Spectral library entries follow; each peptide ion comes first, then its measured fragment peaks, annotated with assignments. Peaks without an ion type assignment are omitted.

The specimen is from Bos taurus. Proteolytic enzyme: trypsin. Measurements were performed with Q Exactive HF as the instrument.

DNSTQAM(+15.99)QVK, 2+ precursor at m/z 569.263
84.0810	149	K-NH3 immonium
88.0394	337	a1
101.0710	136	Q immonium
129.1029	261	y1-H2O
130.0864	193	y1-NH3
147.1124	488	y1
202.0819	212	a2
212.0652	256	b2-H2O
213.0504	361	b2-NH3
230.0766	999	b2
246.1805	215	y2
299.0995	297	b3-H2O
317.1100	184	b3
357.2109	254	y3-NH3
521.2753	338	y4
528.3089	183	y5-CH4SO
592.3145	845	y5
656.3732	177	y6-CH4SO
703.3400	188	y6-NH3
720.3690	623	y6
757.4161	211	y7-CH4SO
821.4104	465	y7
844.4508	245	y8-CH4SO
908.4405	479	y8
Posterior probability: 0.99

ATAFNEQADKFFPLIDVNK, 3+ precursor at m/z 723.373
155.0816	435	b2-H2O
173.0923	314	b2
226.1186	650	b3-H2O
244.1296	211	b3
261.1564	294	y2
358.2133	471	FPL internal
360.2258	212	y3
399.7402	304	y7++
439.2551	285	PLID internal
475.2516	296	y4
588.3311	264	y5
701.4183	138	y6
798.4709	999	y7
880.9424	134	y15-NH3++
889.4485	184	y15++
954.4876	122	b17++
962.9982	277	y16++
998.5097	383	y17++
Posterior probability: 0.99

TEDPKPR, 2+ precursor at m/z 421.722
70.0655	273	P immonium
74.0603	296	a1
84.0447	148	E-H2O immonium
84.0813	336	K-NH3 immonium
175.1187	120	y1
203.1026	442	a2
226.1542	78	PK internal
231.0971	395	b2
249.1634	999	y4++
272.1701	199	y2
306.6755	129	y5++
346.1215	190	b3
371.1940	123	y6++
497.3196	977	y4
612.3369	157	y5
Posterior probability: 0.95

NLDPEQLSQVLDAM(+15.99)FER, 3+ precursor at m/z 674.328
175.1190	318	y1
183.1134	253	LS-H2O internal
199.1080	174	PE-CO internal
200.1398	750	a2
201.1232	148	LS internal
211.1084	294	b2-NH3
216.0985	212	SQ internal
227.1029	345	PE internal
228.1338	677	b2
242.1506	105	QL internal
304.1635	101	y2
326.1357	106	b3-NH3
343.1628	290	b3
355.1605	695	PEQ internal
440.2102	126	b4
449.2165	125	y7++
451.2277	189	y3
468.2441	208	PEQL internal
569.2597	143	b5
598.2637	147	y4
605.3030	411	y5-CH4SO
669.3007	476	y5
683.3368	125	PEQLSQ internal
697.3127	358	b6
720.3301	593	y6-CH4SO
784.3270	986	y6
810.3979	274	b7
833.4152	526	y7-CH4SO
879.4141	130	b8-H2O
897.4141	999	b8
932.4829	301	y8-CH4SO
996.4777	312	y8
1025.4834	207	b9
1060.5399	119	y9-CH4SO
1107.5090	130	y9-NH3
1124.5509	195	b10
1211.5752	126	y10
1212.5811	135	y10 iso1
Posterior probability: 0.99

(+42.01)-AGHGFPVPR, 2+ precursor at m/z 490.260
70.0656	522	P immonium
72.0812	425	V immonium
110.0713	999	H immonium
167.0931	131	GH-CO internal
169.1325	178	PV-CO internal
175.1195	318	y1
195.0878	200	GH internal
197.1281	207	PV internal
255.1437	287	y2-NH3
280.1400	441	a3
294.1803	291	PVP internal
308.1335	296	b3
365.1553	424	b4
405.2233	427	y7++
468.2901	698	y4
481.2503	327	precursor-H2O++
481.7430	134	precursor-NH3++
512.2251	201	b5
615.3595	258	y5
672.3849	828	y6
Posterior probability: 0.99